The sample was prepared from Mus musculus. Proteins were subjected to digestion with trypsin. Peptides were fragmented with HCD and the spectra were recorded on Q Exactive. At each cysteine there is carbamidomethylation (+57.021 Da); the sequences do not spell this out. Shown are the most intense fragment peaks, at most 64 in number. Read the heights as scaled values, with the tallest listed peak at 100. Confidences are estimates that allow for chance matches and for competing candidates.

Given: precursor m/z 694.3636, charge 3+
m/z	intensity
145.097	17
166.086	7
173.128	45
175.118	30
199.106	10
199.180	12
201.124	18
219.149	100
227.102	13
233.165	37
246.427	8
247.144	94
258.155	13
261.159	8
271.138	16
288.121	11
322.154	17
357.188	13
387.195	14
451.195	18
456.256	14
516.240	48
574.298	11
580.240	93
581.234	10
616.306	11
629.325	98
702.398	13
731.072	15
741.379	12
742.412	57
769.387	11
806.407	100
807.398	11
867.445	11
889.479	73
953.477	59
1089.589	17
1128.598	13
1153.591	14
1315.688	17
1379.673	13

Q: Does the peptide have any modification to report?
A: Yes, report a diglycine remnant of ubiquitin on K4 and oxidation on M15.

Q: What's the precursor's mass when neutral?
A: 2080.069 Da, obtained as 3 × (m/z − 1.00728).

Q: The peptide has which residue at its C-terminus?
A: Residue: arginine (R).

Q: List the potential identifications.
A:
  VFVK[GG]NPESLFLLEEM[Oxidation]R (secure, 99%)

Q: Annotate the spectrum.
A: {"173.128": "SL-CO internal", "175.118": "y1", "199.106": "PE-CO internal", "201.124": "SL internal", "219.149": "a2", "227.102": "PE internal", "233.165": "LF-CO internal", "247.144": "b2", "258.155": "y2-CH4SO", "261.159": "LF internal", "322.154": "y2", "357.188": "K[GG]N internal", "387.195": "y3-CH4SO", "451.195": "y3", "456.256": "VK[GG]N internal", "516.240": "y4-CH4SO", "580.240": "y4", "629.325": "b10-H2O++", "702.398": "b5", "742.412": "b12-H2O++", "806.407": "y6", "889.479": "y7-CH4SO", "953.477": "y7", "1089.589": "y9-CH4SO", "1128.598": "b9", "1153.591": "y9", "1315.688": "y11-CH4SO", "1379.673": "y11"}

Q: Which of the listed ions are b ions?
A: b2, b5 and b9.

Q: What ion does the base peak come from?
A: Identity of m/z 219.149: a2 - the first 2 residues (VF), charge 1+, minus CO.

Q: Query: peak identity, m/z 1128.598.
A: Assignment for m/z 1128.598: b9, i.e. the first 9 residues (VFVKNPESL), charge 1+.

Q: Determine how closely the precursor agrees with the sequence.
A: The calculated value is m/z 694.3627, and the resulting error is +1.3 ppm.